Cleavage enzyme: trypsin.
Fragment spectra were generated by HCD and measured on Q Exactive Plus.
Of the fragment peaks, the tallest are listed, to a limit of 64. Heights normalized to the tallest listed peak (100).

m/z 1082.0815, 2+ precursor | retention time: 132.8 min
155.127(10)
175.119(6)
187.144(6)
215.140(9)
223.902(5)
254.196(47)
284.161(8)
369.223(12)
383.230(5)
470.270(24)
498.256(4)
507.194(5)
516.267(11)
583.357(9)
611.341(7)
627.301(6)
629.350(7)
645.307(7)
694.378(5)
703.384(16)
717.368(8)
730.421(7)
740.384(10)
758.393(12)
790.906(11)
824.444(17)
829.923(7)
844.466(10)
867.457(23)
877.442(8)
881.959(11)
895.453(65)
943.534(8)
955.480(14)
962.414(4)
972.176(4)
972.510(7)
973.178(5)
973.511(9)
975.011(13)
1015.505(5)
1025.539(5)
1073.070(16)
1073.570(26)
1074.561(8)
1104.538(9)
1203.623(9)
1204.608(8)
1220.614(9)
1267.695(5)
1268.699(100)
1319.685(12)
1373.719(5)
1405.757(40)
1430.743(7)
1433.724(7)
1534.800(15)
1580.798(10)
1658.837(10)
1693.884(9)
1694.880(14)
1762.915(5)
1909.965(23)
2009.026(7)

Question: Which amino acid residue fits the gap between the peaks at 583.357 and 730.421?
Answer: Observed 147.064, residue mass 147.068, matched to phenylalanine (F).

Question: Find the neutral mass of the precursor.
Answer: Using (m/z − 1.00728) × 2, the mass is 2162.148 Da.

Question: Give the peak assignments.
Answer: 155.13 = y1, 187.14 = a2, 215.14 = b2, 254.20 = y2, 284.16 = b3-H2O, 369.22 = y3, 383.23 = b4-H2O, 470.27 = y4, 498.26 = b5-H2O, 516.27 = b5, 583.36 = y5, 611.34 = b6-H2O, 629.35 = b6, 694.38 = y12-H2O^2, 703.38 = y12^2, 717.37 = b13^2, 730.42 = y6, 740.38 = b7-H2O, 758.39 = b7, 790.91 = b14^2, 824.44 = y14^2, 844.47 = y7, 867.46 = a8, 877.44 = b8-H2O, 881.96 = y15^2, 895.45 = b8, 943.53 = y8, 955.48 = b17^2, 975.01 = y17^2, 1025.54 = y18^2, 1073.07 = precursor-H2O^2, 1073.57 = precursor-NH3^2, 1220.61 = b11, 1268.70 = y11, 1319.69 = b12, 1405.76 = y12, 1433.72 = b13, 1534.80 = y13, 1580.80 = b14, 1693.88 = b15, 1694.88 = b15 13C, 1762.92 = y15, 1909.97 = b17, 2009.03 = b18

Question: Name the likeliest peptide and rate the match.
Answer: ITSVDLEHPEVVNFITDVK[Label:13C(6)15N(2)]
Est. probability: 99%
Could also be: none

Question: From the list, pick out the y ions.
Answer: y1, y2, y3, y4, y5, y6, y7, y8, y11, y12, y13, y14, y15, y17 and y18.

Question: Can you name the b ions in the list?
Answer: b2, b5, b6, b7, b8, b11, b12, b13, b14, b15, b17 and b18.

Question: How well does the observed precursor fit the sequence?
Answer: Theory gives m/z 1082.0748; the error is then +6.2 ppm.

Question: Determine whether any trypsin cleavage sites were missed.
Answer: The peptide contains none.